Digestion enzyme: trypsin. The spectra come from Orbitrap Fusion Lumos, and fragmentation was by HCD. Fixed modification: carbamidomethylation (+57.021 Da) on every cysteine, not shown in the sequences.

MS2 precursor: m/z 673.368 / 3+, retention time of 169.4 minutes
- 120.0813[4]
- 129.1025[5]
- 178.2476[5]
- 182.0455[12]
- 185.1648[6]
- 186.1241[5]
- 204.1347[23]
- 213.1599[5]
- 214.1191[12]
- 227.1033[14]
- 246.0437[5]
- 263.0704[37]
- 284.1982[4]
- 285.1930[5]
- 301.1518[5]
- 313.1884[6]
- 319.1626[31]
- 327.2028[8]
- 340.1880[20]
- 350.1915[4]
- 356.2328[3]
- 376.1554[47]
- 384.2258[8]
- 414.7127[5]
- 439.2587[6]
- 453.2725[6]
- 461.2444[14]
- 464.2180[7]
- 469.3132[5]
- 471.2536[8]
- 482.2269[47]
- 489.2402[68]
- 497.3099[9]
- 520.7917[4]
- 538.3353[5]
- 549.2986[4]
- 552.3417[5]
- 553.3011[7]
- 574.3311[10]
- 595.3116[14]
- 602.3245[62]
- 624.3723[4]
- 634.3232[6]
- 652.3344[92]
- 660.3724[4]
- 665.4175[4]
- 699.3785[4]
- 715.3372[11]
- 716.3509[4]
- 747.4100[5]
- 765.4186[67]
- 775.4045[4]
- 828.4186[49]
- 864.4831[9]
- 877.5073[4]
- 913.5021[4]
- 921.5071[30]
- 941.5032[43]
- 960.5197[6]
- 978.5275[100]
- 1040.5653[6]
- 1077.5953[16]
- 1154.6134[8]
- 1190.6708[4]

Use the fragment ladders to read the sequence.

The precursor ion at m/z 673.368 carries charge 3+, so its neutral mass is 2017.082 Da.

Reading from the C-terminal end, the y series starts at water plus a proton (19.018):
y2 204.1347: +185.1169 = perhaps G + K (order unknown)
y3 319.1626: +115.0279 = a gap consistent with D
y4 482.2269: +163.0643 = Y
y5 595.3116: +113.0847 = L/I
y6 652.3344: +57.0228 = G
y7 765.4186: +113.0842 = L/I
y8 864.4831: +99.0645 = V
y9 921.5071: +57.0240 = G
y10 978.5275: +57.0204 = G
y11 1077.5953: +99.0678 = V
y12 1190.6708: +113.0755 = L/I
Last y ion to whole peptide (MH+): 827.42 = an open gap

From a start of one proton (1.007), the b ions read from the N-terminal end:
b2 263.0704: +262.0631 = perhaps D + M(+15.99), or M + M (order unknown)
b3 376.1554: +113.0850 = L/I
b4 489.2402: +113.0848 = L/I
b5 602.3245: +113.0843 = L/I
b6 699.3785: +97.0540 = P
b7 828.4186: +129.0401 = E
b8 941.5032: +113.0846 = L/I
b9 1040.5653: +99.0621 = V
b ion 1154.6134: +114.0481 = a gap consistent with N, or G + G

The steps fix [262.0631 Da]LLLPELVGGVLGLY[115.0279 Da][185.1169 Da], where a mass stands for residues that they leave open. Each L may be isoleucine.

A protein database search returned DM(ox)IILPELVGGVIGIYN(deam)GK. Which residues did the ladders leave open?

The gap of 262.0631 is DM(ox), calculated 262.062.
The gap of 115.0279 is N(deam), calculated 115.027.
The gap of 185.1169 is GK, calculated 185.116.
Calculated mass 2017.081 Da; observed 2017.082 Da.

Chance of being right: 0.99
Interpreted peaks: [(129.1025, "y1-H2O"), (185.1648, "internal LV-CO"), (186.1241, "y2-H2O"), (204.1347, "y2"), (213.1599, "internal LV"), (214.1191, "internal VGG"), (227.1033, "internal PE"), (263.0704, "b2"), (284.1982, "internal IGI"), (301.1518, "y3-H2O"), (313.1884, "internal VGGV"), (319.1626, "y3"), (327.2028, "internal LVGG"), (340.1880, "internal LPE"), (376.1554, "b3"), (439.2587, "internal PELV"), (453.2725, "internal ILPE"), (461.2444, "a4"), (464.2180, "y4-H2O"), (482.2269, "y4"), (489.2402, "b4"), (553.3011, "internal PELVGG"), (574.3311, "a5"), (595.3116, "y5"), (602.3245, "b5"), (652.3344, "y6"), (660.3724, "y13++"), (699.3785, "b6"), (765.4186, "y7"), (828.4186, "b7"), (864.4831, "y8"), (877.5073, "b8-CH4SO"), (921.5071, "y9"), (941.5032, "b8"), (978.5275, "y10"), (1040.5653, "b9"), (1077.5953, "y11"), (1154.6134, "b11"), (1190.6708, "y12")]